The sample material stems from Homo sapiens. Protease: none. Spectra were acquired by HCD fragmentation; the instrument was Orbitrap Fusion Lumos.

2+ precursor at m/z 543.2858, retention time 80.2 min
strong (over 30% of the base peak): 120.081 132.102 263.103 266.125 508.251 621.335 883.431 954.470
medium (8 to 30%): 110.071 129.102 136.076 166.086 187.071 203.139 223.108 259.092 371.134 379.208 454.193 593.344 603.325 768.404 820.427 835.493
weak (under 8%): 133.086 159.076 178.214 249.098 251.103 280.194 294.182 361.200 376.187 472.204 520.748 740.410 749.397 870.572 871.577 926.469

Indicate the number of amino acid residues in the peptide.
Residues: 9.

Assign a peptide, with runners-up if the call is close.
{"HQLEIFDAL": "99%"}

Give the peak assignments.
621.335,b(5)
883.431,b(7)
120.081,immonium F
508.251,b(4)
132.102,y(1)
263.103,FD internal
954.470,b(8)
266.125,b(2)
203.139,y(2)
768.404,b(6)
187.071,DA internal
603.325,b(5)-H2O
379.208,b(3)
593.344,a(5)
110.071,immonium H
159.076,DA-CO internal
926.469,a(8)
376.187,IFD internal
740.410,a(6)
361.200,b(3)-H2O
249.098,b(2)-NH3

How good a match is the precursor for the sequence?
The theoretical value, m/z 543.2849, yields a relative error of +1.6 ppm.

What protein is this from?
Microtubule-actin cross-linking factor 1, isoforms 1/2/3/4/5 (MACF1, Q9UPN3), residues 5036 to 5044.

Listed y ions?
y1 and y2.